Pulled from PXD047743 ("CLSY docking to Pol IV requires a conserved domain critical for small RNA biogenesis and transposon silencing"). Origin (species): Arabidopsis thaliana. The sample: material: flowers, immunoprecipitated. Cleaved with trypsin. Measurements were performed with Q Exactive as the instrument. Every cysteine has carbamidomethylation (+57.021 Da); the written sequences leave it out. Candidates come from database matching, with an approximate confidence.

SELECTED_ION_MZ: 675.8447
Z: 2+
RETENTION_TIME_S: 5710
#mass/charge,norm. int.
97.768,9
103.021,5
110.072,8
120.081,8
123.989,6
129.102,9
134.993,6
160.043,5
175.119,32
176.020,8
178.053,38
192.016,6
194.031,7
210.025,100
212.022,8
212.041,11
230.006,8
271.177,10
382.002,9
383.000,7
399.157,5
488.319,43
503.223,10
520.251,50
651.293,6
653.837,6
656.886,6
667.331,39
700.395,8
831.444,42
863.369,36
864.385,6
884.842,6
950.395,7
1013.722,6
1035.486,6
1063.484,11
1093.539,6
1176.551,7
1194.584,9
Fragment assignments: 120.081 Imm-F, 175.119 y1, 271.177 y2-NH3, 488.319 y4, 503.223 b4-NH3, 520.251 b4, 651.293 b5, 667.331 p-NH3^2+, 700.395 y6, 831.444 y7, 863.369 b7, 950.395 b8, 1035.486 a9, 1063.484 b9, 1093.539 y9, 1176.551 b10, 1194.584 y10
Potential peptides:
  RTFDMPDSLIR (0.99)
Formula: C58H95N17O18S; Monoisotopic mass: 1349.6762 Da; Error: -1.0 ppm; Explained intensity: 53%; Backbone bonds with an ion: 8 of 10; Measured neutral mass: 1349.675 Da